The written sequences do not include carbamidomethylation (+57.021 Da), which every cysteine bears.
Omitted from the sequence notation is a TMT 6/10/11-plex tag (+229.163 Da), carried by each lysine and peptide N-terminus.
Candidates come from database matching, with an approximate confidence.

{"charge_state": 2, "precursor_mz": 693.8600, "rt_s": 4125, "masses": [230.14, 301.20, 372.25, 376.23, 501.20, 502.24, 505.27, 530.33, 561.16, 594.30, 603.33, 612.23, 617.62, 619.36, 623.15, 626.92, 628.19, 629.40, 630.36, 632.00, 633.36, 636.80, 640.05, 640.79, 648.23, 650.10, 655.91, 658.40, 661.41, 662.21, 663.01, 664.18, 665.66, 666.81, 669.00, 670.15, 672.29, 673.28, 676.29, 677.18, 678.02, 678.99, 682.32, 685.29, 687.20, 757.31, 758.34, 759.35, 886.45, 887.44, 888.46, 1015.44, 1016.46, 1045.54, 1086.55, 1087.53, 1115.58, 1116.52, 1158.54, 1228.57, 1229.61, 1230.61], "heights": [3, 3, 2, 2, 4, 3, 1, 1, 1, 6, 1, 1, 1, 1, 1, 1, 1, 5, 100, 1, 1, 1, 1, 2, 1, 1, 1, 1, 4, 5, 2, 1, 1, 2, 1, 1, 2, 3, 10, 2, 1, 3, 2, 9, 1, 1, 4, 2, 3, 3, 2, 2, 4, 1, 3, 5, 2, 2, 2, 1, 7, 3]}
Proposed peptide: AAGAEGAESAAPR
Certainty: firm, 99%
PTMs: only the fixed ones
Precursor error: -3.4 ppm
Matched intensity: 55%
Protein: NHS like 3 (Nhsl3, A0A8I6B5N9)
Protein's organism: Rattus norvegicus
Order not shown by the fragments: A2-A4, G6-A7, S9-R13
Identified fragments:
- b1, 301.20
- y5, 501.20
- b5, 629.40
- y6, 630.36
- y8, 758.34
- y8 13C, 759.35
- b8, 886.45
- y9, 887.44
- y9 13C, 888.46
- a10, 1016.46
- y12, 1086.55
- a11, 1087.53

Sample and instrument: The sample is from Rattus norvegicus. The sample: strain: Han Wistar (RjHan:WI); time: 12 weeks on diet; diet: CDAA and CSAA animals mixed in one TMT plex. Proteolysis: trypsin. MS/MS on Orbitrap Fusion Lumos, fragmentation by CID. Fragments were measured at unit resolution, so match them within 0.5 m/z.